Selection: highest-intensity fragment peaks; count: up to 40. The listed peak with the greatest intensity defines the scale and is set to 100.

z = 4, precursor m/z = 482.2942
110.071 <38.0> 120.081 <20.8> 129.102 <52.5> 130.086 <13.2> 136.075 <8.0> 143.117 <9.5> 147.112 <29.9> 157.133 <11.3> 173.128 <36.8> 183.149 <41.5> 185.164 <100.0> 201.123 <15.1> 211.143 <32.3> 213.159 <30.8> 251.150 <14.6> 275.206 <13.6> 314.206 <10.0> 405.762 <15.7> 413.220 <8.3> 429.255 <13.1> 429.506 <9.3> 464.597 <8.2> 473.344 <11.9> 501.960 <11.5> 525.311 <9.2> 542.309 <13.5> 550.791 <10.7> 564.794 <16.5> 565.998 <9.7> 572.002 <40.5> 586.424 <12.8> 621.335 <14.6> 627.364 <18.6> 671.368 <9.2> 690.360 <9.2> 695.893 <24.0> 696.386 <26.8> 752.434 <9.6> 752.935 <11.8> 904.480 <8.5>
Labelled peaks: immonium H (110.07), y1-H2O (129.10), y1-NH3 (130.09), y1 (147.11), internal-LP-CO (183.15), a2 (185.16), internal-LP (211.14), b2 (213.16), internal-LH (251.15), y2 (275.21), y7++ (405.76), y16++++ (429.26), y16++++ iso1 (429.51), y4 (473.34), y14+++ (501.96), y10++ (542.31), y16+++ (572.00), y5 (586.42), y12++ (627.36), y13++ (695.89), y14++ (752.43), y14++ iso1 (752.94)
Peptide call: VLPILHGLGTDSHLVVKK
How sure: 0.99
Protein's organism: Homo sapiens
Observed mass: 1925.148 Da

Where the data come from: Species of origin: Homo sapiens. Conditions of this sample: extract: whole proteome; method: triplex SILAC (light/medium/heavy), basic reversed-phase fractionation, Q Exactive; silac mix: light lenalidomide 1 uM, medium lenalidomide 10 uM, heavy DMSO; fraction: 10. The digestion used trypsin. The fragmentation method was HCD.